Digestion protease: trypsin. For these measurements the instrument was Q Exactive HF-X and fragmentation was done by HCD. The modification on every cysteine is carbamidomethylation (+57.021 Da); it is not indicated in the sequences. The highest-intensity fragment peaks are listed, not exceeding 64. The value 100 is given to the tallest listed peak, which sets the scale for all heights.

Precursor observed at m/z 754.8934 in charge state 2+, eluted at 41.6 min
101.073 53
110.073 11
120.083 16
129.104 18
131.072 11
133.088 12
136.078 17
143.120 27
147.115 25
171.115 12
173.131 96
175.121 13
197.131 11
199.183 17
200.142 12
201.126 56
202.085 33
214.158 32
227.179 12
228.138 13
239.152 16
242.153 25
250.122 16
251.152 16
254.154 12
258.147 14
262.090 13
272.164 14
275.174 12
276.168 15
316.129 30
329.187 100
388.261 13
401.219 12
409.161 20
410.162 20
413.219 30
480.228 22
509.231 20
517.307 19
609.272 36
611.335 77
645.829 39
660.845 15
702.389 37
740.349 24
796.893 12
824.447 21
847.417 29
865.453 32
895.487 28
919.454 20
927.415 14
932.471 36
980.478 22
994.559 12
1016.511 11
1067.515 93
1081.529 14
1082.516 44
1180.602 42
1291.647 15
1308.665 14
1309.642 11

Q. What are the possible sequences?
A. TVQISDYGQELQK
Match probability: 0.99

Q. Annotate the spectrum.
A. 147.115: y1, 275.174: y2, 388.261: y3, 517.307: y4, 702.389: y6, 865.453: y7, 980.478: y8, 1067.515: y9, 1180.602: y10, 1308.665: y11, 201.126: b2, 329.187: b3, 129.104: y1-H2O, 258.147: y2-NH3, 645.829: y11-H2O 2+, 173.131: a2, 200.142: internal-VQ-CO, 214.158: internal-QI-CO, 228.138: internal-VQ, 242.153: internal-QI, 101.073: Imm-Q, 136.078: Imm-Y

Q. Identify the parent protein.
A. MarR family transcriptional regulator (CKN69_10090, A0A7Z8CZ27, Carnobacterium divergens), residues 91 to 103.